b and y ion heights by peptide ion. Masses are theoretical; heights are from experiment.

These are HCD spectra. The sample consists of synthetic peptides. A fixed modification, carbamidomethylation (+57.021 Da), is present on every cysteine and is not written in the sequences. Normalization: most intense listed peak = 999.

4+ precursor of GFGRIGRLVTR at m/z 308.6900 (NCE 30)
175.119 68 y1
276.167 57 y2
343.221 999 y9+++
351.224 49 y6++
375.235 107 y3
392.244 137 y10+++
407.767 120 y7++
488.319 42 y4

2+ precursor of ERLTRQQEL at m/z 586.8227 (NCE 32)
132.102 106 y1
261.145 21 y2
286.151 129 b2
328.696 91 b5++
389.203 16 y3
392.725 132 b6++
399.235 43 b3
456.754 105 b7++
500.283 86 b4
517.262 18 y4
521.275 528 b8++
522.301 999 y8++
656.384 82 b5
673.363 65 y5
774.410 158 y6
784.442 15 b6
887.495 346 y7

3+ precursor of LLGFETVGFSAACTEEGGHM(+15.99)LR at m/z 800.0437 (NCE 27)
175.119 106 y1
227.175 427 b2
284.197 237 b3
408.195 43 y7++
431.265 49 b4
560.308 50 b5
603.255 82 y10++
629.319 79 y5
674.293 85 y12++
686.340 188 y6
717.809 177 y13++
791.343 319 y14++
815.383 136 y7
819.854 999 y15++
869.388 318 y16++
919.912 529 y17++
944.425 93 y8
984.433 310 y18++
1045.473 191 y9
1051.546 162 b10
1057.967 138 y19++
1086.478 572 y20++
1205.504 115 y10
1276.541 90 y11
1347.578 70 y12
1434.610 81 y13
1638.700 71 y15